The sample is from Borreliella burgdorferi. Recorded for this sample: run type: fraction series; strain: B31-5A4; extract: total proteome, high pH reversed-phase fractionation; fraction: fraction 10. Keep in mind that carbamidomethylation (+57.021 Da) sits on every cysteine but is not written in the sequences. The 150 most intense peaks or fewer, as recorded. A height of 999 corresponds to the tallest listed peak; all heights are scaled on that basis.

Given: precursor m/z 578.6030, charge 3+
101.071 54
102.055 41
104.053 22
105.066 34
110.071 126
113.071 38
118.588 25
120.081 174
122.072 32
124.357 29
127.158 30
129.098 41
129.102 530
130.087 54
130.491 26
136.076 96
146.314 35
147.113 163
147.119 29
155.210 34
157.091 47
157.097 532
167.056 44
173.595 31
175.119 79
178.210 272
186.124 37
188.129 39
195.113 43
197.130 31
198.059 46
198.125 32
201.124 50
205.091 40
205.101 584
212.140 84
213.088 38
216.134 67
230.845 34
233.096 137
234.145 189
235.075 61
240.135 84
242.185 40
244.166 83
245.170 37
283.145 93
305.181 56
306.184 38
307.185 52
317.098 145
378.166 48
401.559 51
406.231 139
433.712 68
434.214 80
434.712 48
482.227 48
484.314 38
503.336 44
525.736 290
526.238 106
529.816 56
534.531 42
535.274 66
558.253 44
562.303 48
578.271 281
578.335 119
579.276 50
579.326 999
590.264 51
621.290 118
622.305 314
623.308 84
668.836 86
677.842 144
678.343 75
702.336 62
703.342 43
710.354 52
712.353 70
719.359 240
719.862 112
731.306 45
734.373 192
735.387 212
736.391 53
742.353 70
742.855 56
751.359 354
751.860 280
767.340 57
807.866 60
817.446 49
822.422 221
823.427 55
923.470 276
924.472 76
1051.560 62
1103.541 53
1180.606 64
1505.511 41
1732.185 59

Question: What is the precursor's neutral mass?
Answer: Computed: 1732.787 Da. Method: (m/z − 1.00728) × 3.

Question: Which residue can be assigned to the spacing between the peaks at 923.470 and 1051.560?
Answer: With a residue mass of 128.095, lysine (K) matches the gap of 128.090.

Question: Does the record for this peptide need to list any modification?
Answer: Affirmative: oxidation on M3.

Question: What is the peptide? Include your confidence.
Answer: TMM(+15.99)SSEKTSLSETASK (0.99)

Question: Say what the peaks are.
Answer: 102.06 is imm. E; 104.05 is imm. M; 129.10 is y1-H2O; 130.09 is y1-NH3; 147.11 is y1; 205.10 is a2; 216.13 is y2-H2O; 233.10 is b2; 234.15 is y2; 305.18 is y3; 406.23 is y4; 535.27 is y5; 622.31 is y6; 623.31 is y6 isotope; 668.84 is y13-H2O 2+; 677.84 is y13 2+; 678.34 is y13 2+ isotope; 719.36 is y14-CH4SO 2+; 719.86 is y14-CH4SO 2+ isotope; 735.39 is y7; 736.39 is y7 isotope; 742.35 is y14-H2O 2+; 742.86 is y14-H2O 2+ isotope; 751.36 is y14 2+; 751.86 is y14 2+ isotope; 807.87 is y15-H2O 2+; 822.42 is y8; 823.43 is y8 isotope; 923.47 is y9; 924.47 is y9 isotope; 1051.56 is y10; 1180.61 is y11

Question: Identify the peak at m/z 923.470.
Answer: Peak at m/z 923.470, assigned y9: the last 9 residues (TSLSETASK), charge 1+.

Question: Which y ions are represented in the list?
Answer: y1, y2, y3, y4, y5, y6, y7, y8, y9, y10, y11, y13 and y14.

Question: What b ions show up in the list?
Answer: b2.